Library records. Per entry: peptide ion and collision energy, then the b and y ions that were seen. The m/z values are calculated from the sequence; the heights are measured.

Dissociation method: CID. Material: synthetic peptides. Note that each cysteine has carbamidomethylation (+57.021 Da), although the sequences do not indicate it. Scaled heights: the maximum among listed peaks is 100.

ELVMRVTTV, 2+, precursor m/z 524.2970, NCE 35
219.134;100(y2) 243.134;32(b2) 288.179;1(y5(2+))
315.176;1(b5(2+)) 320.182;29(y3) 342.202;21(b3)
353.699;2(y6(2+)) 364.710;1(b6(2+)) 403.234;32(y7(2+))
415.234;5(b7(2+)) 419.250;19(y4) 459.776;5(y8(2+))
465.758;57(b8(2+)) 473.243;6(b4) 575.351;76(y5)
629.344;12(b5) 706.392;99(y6) 728.412;25(b6)
805.460;90(y7) 829.460;71(b7) 918.544;1(y8)
930.508;13(b8)

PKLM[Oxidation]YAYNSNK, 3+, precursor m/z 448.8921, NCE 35
131.081;1(y2(2+)) 147.113;1(y1) 170.123;1(b3(2+))
174.598;1(y3(2+)) 226.155;5(b2) 231.619;1(y4(2+))
261.156;3(y2) 313.151;14(y5(2+)) 325.173;7(b5(2+))
339.239;1(b3) 348.188;12(y3) 360.691;17(b6(2+))
430.201;9(y7(2+)) 462.231;36(y4) 486.274;5(b4)
499.244;6(b8(2+)) 503.719;1(y8(2+)) 542.760;2(b9(2+))
560.261;8(y9(2+)) 599.782;2(b10(2+)) 624.308;11(y10(2+))
625.294;100(y5) 649.338;5(b5) 696.331;11(y6)
720.375;13(b6) 859.394;4(y7) 883.438;2(b7)
997.481;1(b8) 1006.430;1(y8) 1084.513;1(b9)
1119.514;1(y9)

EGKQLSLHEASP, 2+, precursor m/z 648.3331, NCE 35
187.071;1(b2) 203.103;4(y2) 274.140;1(y3)
315.166;1(b3) 322.174;1(b6(2+)) 327.166;1(y6(2+))
403.182;2(y4) 427.224;1(y8(2+)) 443.225;3(b4)
447.246;1(b8(2+)) 491.254;1(y9(2+)) 511.767;4(b9(2+))
540.241;12(y5) 547.285;14(b10(2+)) 555.301;8(y10(2+))
556.309;7(b5) 590.801;100(b11(2+)) 643.341;1(b6)
653.325;1(y6) 740.357;9(y7) 756.425;5(b7)
853.441;3(y8) 893.484;5(b8) 981.500;3(y9)
1022.527;3(b9) 1093.564;10(b10) 1109.595;1(y10)
1166.616;1(y11) 1180.596;5(b11)